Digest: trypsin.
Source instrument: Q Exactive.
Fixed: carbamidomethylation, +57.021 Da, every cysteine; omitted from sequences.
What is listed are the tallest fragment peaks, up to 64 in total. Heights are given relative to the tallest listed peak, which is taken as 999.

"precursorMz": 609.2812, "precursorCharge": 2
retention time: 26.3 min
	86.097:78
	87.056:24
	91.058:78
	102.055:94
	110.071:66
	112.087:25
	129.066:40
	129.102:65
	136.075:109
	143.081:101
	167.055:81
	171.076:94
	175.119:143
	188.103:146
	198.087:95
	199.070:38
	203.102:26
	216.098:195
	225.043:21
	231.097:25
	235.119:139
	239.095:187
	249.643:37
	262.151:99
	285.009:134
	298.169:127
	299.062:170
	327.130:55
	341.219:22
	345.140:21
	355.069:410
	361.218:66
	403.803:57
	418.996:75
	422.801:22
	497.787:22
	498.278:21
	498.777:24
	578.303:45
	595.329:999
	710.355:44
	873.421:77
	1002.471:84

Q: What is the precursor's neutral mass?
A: The m/z less the proton mass (1.00728), all multiplied by 2, is 1216.548 Da.

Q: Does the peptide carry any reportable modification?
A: Negative.

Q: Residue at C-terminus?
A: Arginine, written R.

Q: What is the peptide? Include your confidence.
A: NTEYDPHVSR - confident

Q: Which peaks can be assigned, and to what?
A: a1 = 87.06, E immonium = 102.06, H immonium = 110.07, R-NH3 immonium = 112.09, Y immonium = 136.08, y1 = 175.12, a2 = 188.10, b2-H2O = 198.09, b2-NH3 = 199.07, TE-CO internal = 203.10, b2 = 216.10, TE internal = 231.10, PH internal = 235.12, y2 = 262.15, y5++ = 298.17, b3-H2O = 327.13, b3 = 345.14, y3 = 361.22, y4 = 498.28, y5-NH3 = 578.30, y5 = 595.33, y6 = 710.36, y7 = 873.42, y8 = 1002.47

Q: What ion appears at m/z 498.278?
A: m/z 498.278 is labelled y4, which refers to the last 4 residues (HVSR), charge 1+.